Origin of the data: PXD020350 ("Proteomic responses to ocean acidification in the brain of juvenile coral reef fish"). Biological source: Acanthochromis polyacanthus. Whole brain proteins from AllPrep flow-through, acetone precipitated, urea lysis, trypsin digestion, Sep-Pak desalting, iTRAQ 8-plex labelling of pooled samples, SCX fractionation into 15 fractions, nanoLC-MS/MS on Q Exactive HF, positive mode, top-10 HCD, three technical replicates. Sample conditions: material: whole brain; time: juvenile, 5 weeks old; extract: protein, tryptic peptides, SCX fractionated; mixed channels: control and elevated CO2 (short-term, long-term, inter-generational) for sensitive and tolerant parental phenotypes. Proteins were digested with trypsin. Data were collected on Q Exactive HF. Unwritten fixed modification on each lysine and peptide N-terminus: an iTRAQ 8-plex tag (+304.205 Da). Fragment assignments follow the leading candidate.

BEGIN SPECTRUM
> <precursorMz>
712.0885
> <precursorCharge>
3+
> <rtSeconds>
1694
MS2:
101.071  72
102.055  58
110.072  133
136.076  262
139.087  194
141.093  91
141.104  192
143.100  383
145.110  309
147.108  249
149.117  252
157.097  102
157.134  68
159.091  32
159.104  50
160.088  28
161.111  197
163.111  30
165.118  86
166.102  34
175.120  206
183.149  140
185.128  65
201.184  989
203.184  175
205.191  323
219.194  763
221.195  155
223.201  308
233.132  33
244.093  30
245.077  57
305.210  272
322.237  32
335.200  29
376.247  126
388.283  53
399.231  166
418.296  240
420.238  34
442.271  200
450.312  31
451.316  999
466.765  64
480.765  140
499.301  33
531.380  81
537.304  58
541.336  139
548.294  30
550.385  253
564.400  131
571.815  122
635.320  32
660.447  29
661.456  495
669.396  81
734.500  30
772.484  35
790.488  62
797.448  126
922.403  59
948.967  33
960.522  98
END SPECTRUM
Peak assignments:
ion	m/z
y1	451.316
y2	564.400
y3	661.456
y4	790.488
b1	442.271
b2	541.336
b3	669.396
b3²⁺	335.200
b4	797.448
b4²⁺	399.231
b5	960.522
b5²⁺	480.765
b6²⁺	537.304
y4-H2O	772.484
b7-H2O²⁺	571.815
immonium Q	101.071
immonium E	102.055
immonium H	110.072
immonium Y	136.076
whole tag	305.210
Peptide: HVQQYLSALEPLK - very high
PTMs: only the fixed ones
Calculated monoisotopic mass: 2133.2407 Da
Precursor mass error: +1.4 ppm
Explained intensity: 35%
Cleavages seen: 10 of 12
Protein: Apolipoprotein A-I-1-like (A0A3Q1F658)
Residues: 115-127
Protein's organism: Acanthochromis polyacanthus
Precursor neutral mass: 2133.244 Da
Stretches of unproven order: S7-L9